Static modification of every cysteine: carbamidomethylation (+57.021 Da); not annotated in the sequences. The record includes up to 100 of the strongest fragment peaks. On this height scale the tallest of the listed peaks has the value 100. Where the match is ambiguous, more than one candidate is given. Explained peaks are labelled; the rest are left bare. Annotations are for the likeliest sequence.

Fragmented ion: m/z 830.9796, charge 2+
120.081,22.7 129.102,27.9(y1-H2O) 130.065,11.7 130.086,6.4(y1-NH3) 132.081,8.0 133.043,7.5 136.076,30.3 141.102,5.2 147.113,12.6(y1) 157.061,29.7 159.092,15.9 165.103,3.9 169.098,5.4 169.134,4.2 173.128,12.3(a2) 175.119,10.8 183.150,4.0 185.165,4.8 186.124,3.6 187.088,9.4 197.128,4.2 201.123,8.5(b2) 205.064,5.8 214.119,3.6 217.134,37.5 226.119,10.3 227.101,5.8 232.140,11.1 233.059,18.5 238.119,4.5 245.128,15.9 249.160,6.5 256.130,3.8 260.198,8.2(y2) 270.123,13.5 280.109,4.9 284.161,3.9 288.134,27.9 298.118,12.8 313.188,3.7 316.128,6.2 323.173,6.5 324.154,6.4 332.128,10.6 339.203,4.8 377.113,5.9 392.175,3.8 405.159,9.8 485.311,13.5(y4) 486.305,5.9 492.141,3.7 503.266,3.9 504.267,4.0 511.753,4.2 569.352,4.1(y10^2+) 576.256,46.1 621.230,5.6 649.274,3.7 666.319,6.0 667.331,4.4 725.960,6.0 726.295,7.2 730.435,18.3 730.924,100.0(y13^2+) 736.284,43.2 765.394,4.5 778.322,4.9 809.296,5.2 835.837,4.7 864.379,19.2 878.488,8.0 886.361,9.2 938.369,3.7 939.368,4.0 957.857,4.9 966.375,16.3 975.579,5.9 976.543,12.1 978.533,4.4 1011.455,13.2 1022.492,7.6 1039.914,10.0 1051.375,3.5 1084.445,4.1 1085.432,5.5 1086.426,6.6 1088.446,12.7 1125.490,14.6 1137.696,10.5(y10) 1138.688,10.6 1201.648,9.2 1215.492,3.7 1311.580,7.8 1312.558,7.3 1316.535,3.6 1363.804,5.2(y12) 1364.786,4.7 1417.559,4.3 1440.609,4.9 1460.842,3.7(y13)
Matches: {"TVPPQ[Deamidated]PLEVTLPQIK": 0.55, "none of these": 0.45}
Observed mass: 1659.945 Da

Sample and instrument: Sample organism: Dicentrarchus labrax. Sample conditions: material: blood serum. Digestion enzyme: trypsin. Spectra were acquired on Orbitrap Exploris 480.